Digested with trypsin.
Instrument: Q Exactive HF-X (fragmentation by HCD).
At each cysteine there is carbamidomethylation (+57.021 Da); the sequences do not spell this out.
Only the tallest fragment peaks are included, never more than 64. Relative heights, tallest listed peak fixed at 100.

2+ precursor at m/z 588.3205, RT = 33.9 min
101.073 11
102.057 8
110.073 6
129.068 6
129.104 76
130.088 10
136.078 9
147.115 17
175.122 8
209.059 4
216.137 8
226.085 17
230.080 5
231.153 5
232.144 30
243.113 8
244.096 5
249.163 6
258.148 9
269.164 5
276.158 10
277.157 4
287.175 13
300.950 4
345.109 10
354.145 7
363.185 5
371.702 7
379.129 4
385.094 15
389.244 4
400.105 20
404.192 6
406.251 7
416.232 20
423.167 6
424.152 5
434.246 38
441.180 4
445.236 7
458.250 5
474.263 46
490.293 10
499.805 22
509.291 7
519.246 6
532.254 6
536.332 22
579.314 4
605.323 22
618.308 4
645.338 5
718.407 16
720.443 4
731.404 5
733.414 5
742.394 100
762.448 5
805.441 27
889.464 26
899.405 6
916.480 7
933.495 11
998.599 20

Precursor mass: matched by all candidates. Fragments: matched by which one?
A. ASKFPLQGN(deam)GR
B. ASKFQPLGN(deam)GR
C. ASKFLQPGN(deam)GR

A
The counts of b and y ions that match are 11 for A, 9 for B and 9 for C.

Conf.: probable, 95%
Fragment ions: [(742.394, "y7"), (434.246, "b4"), (232.144, "y2"), (889.464, "y8"), (416.232, "b4-H2O"), (287.175, "b3"), (101.073, "imm(Q)"), (175.122, "y1"), (406.251, "a4"), (371.702, "y7²⁺"), (445.236, "y8²⁺"), (404.192, "y4"), (532.254, "y5"), (645.338, "y6"), (230.080, "int(GN(deam)G)"), (269.164, "b3-H2O"), (363.185, "y7-NH3²⁺"), (579.314, "parent-H2O²⁺")]